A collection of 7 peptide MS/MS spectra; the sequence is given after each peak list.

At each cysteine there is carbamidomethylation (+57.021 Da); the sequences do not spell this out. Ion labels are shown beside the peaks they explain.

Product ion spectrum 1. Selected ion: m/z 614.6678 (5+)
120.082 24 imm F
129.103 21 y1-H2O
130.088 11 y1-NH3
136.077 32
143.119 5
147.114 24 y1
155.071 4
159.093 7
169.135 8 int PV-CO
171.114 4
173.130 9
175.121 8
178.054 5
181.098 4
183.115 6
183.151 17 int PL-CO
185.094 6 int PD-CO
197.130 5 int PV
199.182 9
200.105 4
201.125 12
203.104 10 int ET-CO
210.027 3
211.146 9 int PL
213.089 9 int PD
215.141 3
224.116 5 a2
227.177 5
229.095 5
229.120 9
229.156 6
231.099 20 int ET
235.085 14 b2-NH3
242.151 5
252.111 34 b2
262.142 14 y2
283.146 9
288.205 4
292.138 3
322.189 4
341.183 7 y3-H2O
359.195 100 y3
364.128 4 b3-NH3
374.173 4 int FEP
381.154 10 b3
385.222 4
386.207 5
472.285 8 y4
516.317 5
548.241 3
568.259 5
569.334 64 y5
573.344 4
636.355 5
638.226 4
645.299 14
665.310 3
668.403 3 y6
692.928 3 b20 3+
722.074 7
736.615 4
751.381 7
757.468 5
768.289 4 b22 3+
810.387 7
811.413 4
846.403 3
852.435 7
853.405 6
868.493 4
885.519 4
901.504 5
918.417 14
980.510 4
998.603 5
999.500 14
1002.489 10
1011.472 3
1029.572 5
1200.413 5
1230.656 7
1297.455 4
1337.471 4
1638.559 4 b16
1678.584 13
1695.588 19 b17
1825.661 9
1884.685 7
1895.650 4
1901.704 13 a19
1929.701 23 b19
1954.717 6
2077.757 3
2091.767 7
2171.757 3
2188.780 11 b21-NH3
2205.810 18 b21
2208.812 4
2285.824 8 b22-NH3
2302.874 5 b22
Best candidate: NHETDGGSAHGDDDDDGPHFEPVVPLPDK [almost certain]
Modified residues: none
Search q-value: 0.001

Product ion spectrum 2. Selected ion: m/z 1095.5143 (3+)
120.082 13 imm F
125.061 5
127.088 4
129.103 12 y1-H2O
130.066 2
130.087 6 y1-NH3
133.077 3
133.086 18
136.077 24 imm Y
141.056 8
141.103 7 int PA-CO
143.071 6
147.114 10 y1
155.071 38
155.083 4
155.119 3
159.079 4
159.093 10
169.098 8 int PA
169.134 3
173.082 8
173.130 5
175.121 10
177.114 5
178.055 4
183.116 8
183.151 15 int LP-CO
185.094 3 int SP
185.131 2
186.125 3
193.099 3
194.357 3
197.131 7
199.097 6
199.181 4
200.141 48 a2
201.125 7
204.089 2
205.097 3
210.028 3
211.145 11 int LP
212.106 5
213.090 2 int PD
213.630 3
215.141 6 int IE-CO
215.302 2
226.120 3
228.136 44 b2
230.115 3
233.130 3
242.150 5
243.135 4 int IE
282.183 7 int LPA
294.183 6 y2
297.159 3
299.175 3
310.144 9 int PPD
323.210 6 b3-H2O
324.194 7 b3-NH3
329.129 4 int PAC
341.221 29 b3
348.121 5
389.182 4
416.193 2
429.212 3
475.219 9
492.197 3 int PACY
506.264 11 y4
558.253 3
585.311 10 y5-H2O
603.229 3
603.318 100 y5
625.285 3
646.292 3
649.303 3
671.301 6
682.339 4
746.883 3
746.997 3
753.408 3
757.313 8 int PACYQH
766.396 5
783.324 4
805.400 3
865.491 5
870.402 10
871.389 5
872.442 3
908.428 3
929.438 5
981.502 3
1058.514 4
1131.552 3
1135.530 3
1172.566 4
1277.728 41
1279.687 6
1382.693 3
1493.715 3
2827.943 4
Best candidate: NLLPACYQHLM[Oxidation]TNEDSPIIEYYPPDFK [highly likely]
Modified residues: oxidation on M11
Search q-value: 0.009

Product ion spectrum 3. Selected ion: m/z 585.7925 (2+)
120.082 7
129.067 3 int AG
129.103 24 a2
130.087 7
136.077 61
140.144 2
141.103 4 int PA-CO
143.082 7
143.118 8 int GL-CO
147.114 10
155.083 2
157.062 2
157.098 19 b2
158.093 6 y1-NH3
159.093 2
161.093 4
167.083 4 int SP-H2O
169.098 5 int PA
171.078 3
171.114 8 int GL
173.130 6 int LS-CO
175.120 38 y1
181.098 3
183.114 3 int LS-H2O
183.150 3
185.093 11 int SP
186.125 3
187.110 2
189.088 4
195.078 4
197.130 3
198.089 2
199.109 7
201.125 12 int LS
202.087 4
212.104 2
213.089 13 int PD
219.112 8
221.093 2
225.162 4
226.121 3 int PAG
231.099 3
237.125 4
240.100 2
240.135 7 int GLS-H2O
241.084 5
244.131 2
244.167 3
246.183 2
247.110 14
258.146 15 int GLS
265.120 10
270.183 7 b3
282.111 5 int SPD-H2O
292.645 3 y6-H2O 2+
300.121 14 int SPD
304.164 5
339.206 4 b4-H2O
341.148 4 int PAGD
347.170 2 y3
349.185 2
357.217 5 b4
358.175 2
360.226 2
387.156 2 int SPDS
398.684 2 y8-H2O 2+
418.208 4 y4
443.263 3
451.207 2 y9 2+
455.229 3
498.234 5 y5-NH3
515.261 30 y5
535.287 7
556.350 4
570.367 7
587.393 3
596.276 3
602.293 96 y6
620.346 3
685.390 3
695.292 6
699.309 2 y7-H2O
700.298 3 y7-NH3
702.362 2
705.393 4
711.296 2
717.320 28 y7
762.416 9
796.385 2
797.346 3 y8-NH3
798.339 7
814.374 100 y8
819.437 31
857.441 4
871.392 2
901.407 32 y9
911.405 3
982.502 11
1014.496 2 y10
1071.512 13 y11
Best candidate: VGLSPDSPAGDR [almost certain]
Modified residues: none
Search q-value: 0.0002

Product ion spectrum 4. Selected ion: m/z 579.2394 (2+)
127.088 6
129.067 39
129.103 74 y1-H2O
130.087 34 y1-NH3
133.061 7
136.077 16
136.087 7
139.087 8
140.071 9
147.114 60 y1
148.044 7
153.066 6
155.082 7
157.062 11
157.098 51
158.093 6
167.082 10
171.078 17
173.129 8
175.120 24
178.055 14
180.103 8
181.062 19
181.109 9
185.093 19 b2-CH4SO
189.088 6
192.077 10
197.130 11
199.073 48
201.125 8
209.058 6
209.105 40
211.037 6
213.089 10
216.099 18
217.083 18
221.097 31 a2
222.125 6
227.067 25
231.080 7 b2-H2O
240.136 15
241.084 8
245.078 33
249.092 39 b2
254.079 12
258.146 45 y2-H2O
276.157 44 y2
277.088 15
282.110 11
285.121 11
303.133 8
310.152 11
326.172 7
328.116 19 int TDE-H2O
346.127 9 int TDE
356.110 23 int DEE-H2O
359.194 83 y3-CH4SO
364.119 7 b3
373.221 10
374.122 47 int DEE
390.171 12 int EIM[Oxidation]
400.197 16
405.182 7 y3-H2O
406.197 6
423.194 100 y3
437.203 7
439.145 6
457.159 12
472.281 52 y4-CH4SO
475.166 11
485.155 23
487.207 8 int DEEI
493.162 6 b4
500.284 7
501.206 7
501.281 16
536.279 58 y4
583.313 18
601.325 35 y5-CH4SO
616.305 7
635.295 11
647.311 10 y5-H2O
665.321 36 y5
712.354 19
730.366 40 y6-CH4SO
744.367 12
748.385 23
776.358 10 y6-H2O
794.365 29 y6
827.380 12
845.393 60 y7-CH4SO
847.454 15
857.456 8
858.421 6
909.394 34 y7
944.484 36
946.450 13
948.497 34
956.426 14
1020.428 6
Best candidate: M[Oxidation]TDEEIM[Oxidation]EK [almost certain]
Modified residues: oxidation on M1 and oxidation on M7
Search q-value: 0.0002

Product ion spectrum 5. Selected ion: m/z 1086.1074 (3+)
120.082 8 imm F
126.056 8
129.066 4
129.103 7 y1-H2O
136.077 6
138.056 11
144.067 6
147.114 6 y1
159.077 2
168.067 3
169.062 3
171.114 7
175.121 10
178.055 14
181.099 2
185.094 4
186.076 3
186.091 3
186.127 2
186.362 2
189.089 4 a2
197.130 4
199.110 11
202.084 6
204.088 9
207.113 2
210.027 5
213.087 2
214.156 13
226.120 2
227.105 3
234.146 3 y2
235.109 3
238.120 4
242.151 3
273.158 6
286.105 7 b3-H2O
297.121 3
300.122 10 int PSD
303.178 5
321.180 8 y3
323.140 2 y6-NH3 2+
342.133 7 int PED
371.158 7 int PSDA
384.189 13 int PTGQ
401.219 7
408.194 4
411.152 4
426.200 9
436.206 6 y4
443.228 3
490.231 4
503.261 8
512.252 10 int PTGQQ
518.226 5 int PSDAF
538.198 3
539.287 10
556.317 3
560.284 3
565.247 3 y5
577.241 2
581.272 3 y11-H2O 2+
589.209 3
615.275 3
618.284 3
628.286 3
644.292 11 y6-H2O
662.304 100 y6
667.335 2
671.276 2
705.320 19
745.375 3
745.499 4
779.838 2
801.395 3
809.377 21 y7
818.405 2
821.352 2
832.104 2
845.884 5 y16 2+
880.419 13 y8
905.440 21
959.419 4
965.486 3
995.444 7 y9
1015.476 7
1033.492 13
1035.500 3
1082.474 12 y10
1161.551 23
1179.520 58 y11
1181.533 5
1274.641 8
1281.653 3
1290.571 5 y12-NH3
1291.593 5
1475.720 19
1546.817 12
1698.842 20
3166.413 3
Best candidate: TDSFSSM[Oxidation]TSDSDTTSPTGQQPSDAFPEDSSK [highly likely]
Modified residues: oxidation on M7
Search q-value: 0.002

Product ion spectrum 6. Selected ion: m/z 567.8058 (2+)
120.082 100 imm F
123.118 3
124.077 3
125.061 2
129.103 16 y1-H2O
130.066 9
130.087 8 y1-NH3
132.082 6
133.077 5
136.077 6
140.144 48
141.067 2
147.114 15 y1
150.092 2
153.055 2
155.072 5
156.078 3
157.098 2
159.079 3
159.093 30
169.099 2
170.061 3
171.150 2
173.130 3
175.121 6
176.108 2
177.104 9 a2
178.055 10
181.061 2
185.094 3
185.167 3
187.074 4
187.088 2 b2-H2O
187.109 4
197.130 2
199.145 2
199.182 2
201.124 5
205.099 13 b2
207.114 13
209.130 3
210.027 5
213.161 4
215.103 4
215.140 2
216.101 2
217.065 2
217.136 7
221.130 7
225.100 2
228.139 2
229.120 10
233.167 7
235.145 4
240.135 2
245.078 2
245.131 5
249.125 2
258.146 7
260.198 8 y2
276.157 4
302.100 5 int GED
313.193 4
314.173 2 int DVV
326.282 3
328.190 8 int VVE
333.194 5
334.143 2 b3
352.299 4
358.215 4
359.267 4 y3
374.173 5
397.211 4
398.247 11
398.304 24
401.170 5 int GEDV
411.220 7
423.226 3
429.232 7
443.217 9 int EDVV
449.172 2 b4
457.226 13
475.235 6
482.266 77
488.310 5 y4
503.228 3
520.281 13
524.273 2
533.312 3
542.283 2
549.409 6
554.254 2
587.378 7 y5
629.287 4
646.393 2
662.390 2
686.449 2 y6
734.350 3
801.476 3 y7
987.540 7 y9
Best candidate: FGEDVVEVIK [almost certain]
Modified residues: none
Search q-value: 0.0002

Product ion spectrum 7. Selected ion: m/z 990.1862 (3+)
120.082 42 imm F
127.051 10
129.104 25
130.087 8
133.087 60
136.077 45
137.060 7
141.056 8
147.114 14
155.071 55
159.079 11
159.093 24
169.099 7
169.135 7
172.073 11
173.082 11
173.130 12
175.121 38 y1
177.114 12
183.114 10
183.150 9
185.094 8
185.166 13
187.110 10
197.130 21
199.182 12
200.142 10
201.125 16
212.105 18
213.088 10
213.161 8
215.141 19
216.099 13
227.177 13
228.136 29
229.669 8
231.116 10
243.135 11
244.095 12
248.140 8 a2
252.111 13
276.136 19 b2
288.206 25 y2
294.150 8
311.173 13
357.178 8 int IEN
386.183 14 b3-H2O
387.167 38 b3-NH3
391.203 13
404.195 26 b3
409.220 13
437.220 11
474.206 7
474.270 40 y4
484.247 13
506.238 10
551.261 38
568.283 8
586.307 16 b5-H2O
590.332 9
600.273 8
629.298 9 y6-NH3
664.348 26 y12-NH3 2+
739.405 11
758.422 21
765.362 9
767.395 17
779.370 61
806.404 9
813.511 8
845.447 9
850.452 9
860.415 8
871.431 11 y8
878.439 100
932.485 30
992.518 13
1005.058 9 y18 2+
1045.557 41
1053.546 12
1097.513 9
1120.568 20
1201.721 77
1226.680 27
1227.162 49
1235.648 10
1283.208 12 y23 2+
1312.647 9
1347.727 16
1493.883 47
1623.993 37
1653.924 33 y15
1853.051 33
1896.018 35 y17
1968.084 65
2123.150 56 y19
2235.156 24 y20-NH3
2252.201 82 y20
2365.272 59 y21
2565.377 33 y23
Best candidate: QFQLSIENLNQPVLLFGRPQGDGEIR [highly likely]
Modified residues: none
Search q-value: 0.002

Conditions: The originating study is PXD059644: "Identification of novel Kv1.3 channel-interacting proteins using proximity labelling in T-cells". Organism of origin: Homo sapiens. Proximity-labelling proteomics to find proteins interacting with the Kv1.3 potassium channel in Jurkat T cells. TurboID was fused to the N or C terminus of Kv1.3, or to a C-terminal fusion lacking the PDZ-binding motif, and stably expressed. Biotinylated proteins (streptavidin pull-down) and whole-cell proteomes were compared with untransduced control cells (n=3 per group). Enzyme: trypsin. Instrument = Q Exactive. Charge deconvolution was applied to those fragments whose charge was readable.